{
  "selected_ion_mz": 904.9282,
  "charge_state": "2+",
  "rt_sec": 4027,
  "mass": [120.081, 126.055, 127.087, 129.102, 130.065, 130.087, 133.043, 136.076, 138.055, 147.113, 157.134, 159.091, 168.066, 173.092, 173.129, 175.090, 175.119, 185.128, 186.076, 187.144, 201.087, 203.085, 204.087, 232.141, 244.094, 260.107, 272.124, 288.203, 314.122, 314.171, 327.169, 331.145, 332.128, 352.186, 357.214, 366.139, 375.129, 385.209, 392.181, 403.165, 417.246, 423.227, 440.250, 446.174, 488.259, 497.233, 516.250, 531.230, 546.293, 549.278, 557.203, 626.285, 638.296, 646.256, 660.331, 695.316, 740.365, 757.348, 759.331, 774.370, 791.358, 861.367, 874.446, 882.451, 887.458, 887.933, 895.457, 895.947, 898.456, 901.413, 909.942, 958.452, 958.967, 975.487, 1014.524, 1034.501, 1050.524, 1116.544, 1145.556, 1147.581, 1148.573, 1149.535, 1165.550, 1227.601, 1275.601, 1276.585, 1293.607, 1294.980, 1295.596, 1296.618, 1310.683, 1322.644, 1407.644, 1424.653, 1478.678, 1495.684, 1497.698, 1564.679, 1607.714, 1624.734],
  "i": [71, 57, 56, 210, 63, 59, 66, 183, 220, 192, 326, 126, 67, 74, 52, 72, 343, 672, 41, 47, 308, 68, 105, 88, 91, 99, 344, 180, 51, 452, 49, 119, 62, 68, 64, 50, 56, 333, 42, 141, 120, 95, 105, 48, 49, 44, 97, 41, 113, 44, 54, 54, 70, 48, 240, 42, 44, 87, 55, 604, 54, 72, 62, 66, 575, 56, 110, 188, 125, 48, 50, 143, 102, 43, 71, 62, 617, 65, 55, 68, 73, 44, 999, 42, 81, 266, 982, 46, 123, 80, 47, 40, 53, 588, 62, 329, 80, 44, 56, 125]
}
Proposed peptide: IAEAMQDYLNNEEIR
Estimated probability: 99%
Modifications: none | Calculated mass: 1807.8411 Da | Precursor error: +0.4 ppm | Matched intensity: 69% | Protein: Vitellogenin domain-containing protein (apobb.1, A0A8C4GX89) | Species: Dicentrarchus labrax
Peak labels: y1 175.119, y2 288.203, y3 417.246, y4 546.293, y5 660.331, y6 774.370, y7 887.458, y8 1050.524, y9 1165.550, y10 1293.607, y11 1424.653, y12 1495.684, y13 1624.734, b2 185.128, b3 314.171, b4 385.209, b5 516.250, b7 759.331, b10 1149.535, y6-NH3 757.348, y10-H2O 1275.601, y10-NH3 1276.585, y10-H2O^2+ 638.296, y13-NH3 1607.714, a2 157.134, a4 357.214, int AE-CO 173.092, int AM-CO 175.090, int AE 201.087, int AM 203.085, int QD 244.094, int MQ 260.107, int AEA 272.124, int AMQ 331.145, int EAM 332.128, int DYL 392.181, int AEAM 403.165, imm Y 136.076

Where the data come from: Origin (species): Dicentrarchus labrax. The sample: material: blood serum. Digested with trypsin. Run on Orbitrap Exploris 480.